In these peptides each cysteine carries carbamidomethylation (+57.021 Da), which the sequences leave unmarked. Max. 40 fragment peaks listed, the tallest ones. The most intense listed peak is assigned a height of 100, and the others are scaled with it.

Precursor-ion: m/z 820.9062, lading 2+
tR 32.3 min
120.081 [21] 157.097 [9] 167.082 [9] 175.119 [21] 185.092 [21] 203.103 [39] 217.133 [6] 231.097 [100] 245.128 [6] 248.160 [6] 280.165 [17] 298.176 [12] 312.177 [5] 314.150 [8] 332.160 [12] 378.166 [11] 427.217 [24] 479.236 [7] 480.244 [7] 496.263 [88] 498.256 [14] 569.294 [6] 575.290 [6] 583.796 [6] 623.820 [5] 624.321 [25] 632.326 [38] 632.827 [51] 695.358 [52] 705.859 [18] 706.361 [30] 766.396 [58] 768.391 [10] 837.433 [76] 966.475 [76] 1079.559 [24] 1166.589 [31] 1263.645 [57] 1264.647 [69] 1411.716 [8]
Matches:
* TEFPSLEAAAQPSHR - 99%
Calculated mass: 1639.7954 Da; Mass error: +1.5 ppm; Share of listed intensity explained: 97%; Precursor neutral mass: 1639.798 Da; Residues the ladder does not order: T1-E2, P12-S13
Annotated peaks: 231.097 -> b2; 496.263 -> y4; 837.433 -> y8; 966.475 -> y9; 1264.647 -> y12 M+1; 766.396 -> y7; 1263.645 -> y12; 695.358 -> y6; 632.827 -> y12^2 M+1; 203.103 -> a2; 632.326 -> y12^2; 1166.589 -> y11; 706.361 -> y13^2 M+1; 624.321 -> y5; 1079.559 -> y10; 427.217 -> internal-PSLE; 120.081 -> immonium F; 175.119 -> y1; 185.092 -> internal-PS; 705.859 -> y13^2; 280.165 -> internal-PSL-H2O; 498.256 -> internal-PSLEA; 332.160 -> internal-FPS; 298.176 -> internal-PSL; 378.166 -> b3; 167.082 -> internal-PS-H2O; 157.097 -> internal-PS-CO; 314.150 -> internal-FPS-H2O; 479.236 -> y4-NH3; 583.796 -> y11^2; 217.133 -> internal-FP-CO; 245.128 -> internal-FP; 569.294 -> internal-PSLEAA; 575.290 -> y11-NH3^2; 312.177 -> y2

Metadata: The peptides result from digestion with trypsin. The mass spectrometer used for acquisition was Orbitrap Fusion.